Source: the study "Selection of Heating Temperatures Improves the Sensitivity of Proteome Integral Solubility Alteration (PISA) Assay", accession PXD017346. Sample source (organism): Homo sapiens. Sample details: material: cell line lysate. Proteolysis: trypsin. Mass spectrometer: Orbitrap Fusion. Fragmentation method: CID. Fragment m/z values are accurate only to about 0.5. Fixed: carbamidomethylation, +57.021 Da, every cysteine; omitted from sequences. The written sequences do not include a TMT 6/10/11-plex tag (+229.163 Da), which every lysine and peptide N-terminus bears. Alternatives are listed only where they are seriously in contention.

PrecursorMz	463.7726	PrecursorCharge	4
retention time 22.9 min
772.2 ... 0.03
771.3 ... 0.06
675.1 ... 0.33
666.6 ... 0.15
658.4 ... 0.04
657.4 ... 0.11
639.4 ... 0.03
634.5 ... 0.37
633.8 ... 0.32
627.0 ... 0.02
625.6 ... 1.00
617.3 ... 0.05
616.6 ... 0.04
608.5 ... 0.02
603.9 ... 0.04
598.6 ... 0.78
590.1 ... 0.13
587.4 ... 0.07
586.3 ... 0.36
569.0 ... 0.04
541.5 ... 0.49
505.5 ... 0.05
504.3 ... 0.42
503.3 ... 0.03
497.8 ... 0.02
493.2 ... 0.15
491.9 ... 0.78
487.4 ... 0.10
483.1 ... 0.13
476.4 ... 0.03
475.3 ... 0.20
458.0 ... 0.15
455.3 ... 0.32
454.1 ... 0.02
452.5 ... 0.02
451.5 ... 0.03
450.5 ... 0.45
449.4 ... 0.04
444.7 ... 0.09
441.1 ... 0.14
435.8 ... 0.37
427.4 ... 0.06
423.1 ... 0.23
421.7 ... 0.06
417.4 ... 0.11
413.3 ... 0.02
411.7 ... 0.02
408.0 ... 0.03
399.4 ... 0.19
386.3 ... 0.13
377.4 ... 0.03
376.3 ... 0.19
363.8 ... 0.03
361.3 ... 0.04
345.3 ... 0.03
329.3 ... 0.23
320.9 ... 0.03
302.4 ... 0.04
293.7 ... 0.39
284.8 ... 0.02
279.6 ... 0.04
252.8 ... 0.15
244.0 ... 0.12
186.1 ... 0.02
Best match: DLQANVEHLVQK
Match probability: 99%
PTMs: only the fixed ones; Precursor error: -0.4 ppm; Share of listed intensity explained: 63%; Bonds covered: 9 of 11; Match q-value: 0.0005; Protein match: ATP-dependent 6-phosphofructokinase, muscle type (PFKM, P08237); Protein positions: 604-615; Protein's organism: Homo sapiens; Observed mass: 1851.061 Da; Order taken from the database: L2-Q3, E7-H8
Peak identities: y2^2+ = 252.8; b4^2+ = 329.3; b1 = 345.3; y1 = 376.3; y1 isotope = 377.4; b5^2+ = 386.3; y8^3+ = 399.4; y9^3+ = 423.1; b6^2+ = 435.8; y6^2+ = 491.9; y2 = 504.3; y2 isotope = 505.5; y7^2+ = 541.5; b8^2+ = 569.0; b3 = 586.3; b3 isotope = 587.4; y8^2+ = 598.6; b9^2+ = 625.6; y9^2+ = 633.8; b4-H2O = 639.4; b4 = 657.4; b4 isotope = 658.4; b10^2+ = 675.1; b5 = 771.3; b5 isotope = 772.2